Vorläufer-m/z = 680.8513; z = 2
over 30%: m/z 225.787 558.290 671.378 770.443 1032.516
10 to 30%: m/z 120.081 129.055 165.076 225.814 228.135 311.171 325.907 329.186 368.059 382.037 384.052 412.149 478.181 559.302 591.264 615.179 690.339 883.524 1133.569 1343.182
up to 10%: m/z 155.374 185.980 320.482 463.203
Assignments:
558.290,y5
671.378,y6 +L
770.443,y7 +V
883.524,y8 +I
1032.516,y9 +C(mmts)
1133.569,y10 +T
228.135,b3 +AGV
329.186,b4 +T
478.181,b5 +C(mmts)
591.264,b6 +I
690.339,b7 +V
311.171,b4-H2O
463.203,internal-VTC(mmts)I
Top candidate: AGVTC(mmts)IVLPAENK (0.99)
Modified residues: methylthio (MMTS) blocking on C5
Chemical formula: C58H101N15O18S2
Mass error: -0.7 ppm
Explained intensity: 53%
Backbone bonds with an ion: 6 of 12
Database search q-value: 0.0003
Protein: Lon protease homolog, mitochondrial (LONP1, P36776)
Location: 905-917
Protein's organism: Homo sapiens
Stretches of unproven order: A1-V3, P9-K13

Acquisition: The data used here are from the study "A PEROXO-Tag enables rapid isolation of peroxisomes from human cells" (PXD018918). The sample was sourced from Homo sapiens. The sample: strain: HEK293T; material: peroxisome immunoprecipitate; extract: anti-HA immunoprecipitation (PEROXO-IP); pool: Control-PEROXO and HA-PEROXO cells combined, high pH fractionated. Protease for the digest: trypsin. Recorded on Q Exactive HF-X.